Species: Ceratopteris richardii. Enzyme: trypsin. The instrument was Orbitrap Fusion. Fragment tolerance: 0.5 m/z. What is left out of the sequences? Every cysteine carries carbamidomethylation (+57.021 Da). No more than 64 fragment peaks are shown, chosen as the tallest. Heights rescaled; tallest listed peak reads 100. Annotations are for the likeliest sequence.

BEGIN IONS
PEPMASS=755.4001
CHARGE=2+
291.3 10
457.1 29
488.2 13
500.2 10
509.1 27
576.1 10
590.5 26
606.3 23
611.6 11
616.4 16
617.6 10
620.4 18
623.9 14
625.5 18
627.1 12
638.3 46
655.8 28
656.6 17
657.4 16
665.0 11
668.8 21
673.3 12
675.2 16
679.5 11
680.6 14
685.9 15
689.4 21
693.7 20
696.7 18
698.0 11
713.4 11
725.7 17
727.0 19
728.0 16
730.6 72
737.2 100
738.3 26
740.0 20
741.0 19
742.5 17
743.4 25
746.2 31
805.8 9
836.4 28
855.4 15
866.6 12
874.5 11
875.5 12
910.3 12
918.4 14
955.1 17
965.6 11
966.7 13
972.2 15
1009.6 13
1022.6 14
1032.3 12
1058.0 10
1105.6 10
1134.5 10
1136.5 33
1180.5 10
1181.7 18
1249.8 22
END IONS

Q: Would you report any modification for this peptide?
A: Negative.

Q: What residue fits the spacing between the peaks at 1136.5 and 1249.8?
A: They sit 113.3 apart, and that matches leucine or isoleucine (L/I) (residue mass 113.1).

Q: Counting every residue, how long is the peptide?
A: 14 residues in total.

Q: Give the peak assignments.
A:
291.3  y3
590.5  y6
689.4  y7
836.4  y8
965.6  y9
1022.6  y10
1136.5  y11
1249.8  y12
625.5  y12^2+
488.2  b4
746.2  precursor-H2O^2+

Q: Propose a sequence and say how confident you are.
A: LFINGEFVDAISGK
How sure: very high
Alternatives: n/a

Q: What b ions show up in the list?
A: b4.

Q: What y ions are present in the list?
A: y3, y6, y7, y8, y9, y10, y11 and y12.

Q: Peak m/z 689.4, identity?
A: The ion observed at m/z 689.4 is y7. It represents the last 7 residues (VDAISGK), charge 1+.

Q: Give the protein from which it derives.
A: Aldehyde dehydrogenase domain-containing protein (KP509_24G037200, A0A8T2RW41), residues 26 to 39.